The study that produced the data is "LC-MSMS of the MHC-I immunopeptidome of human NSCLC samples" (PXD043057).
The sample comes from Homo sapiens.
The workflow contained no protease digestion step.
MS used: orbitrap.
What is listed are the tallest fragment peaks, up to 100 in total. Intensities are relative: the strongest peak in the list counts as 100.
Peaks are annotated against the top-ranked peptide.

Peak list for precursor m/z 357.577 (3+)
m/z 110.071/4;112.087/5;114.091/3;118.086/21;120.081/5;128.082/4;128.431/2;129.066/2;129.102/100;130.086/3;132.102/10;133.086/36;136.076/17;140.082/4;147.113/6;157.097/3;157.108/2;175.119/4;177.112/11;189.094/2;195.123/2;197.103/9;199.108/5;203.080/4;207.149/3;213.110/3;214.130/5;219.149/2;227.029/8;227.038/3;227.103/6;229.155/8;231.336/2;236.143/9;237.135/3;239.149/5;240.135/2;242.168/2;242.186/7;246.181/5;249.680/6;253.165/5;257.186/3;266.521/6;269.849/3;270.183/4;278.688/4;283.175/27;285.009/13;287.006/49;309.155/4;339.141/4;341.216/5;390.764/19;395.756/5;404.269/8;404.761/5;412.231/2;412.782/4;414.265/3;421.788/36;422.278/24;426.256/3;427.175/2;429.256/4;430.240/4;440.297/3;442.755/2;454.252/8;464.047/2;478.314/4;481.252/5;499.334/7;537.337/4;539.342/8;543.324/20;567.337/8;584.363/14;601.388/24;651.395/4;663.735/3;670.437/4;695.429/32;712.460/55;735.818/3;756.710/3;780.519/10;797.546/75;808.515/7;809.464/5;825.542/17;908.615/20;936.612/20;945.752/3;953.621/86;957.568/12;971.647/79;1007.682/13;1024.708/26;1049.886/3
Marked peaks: R-NH3 immonium at 112.087, y1 at 118.086, b2-NH3 at 197.103, b2 at 214.130, y2-NH3 at 229.155, b4(2+) at 236.143, y2 at 246.181, b7-H2O(2+) at 404.269, b7-NH3(2+) at 404.761, b4-NH3 at 454.252, internal-TRLK at 499.334, b5-NH3 at 567.337, b5 at 584.363, b6-NH3 at 695.429, b6 at 712.460, a7 at 797.546, b7-NH3 at 808.515, b7 at 825.542, b8-NH3 at 936.612
Plausible peptides:
#1 GRTRLKLKV (99%)
Modified residues: none; Elemental formula: C47H91N17O11; Calculated monoisotopic mass: 1069.7084 Da; Bond coverage: 6 of 8; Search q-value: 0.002; From protein: RNA polymerase-associated protein LEO1 (LEO1, Q8WVC0); Location: 408-416; Protein's organism: Homo sapiens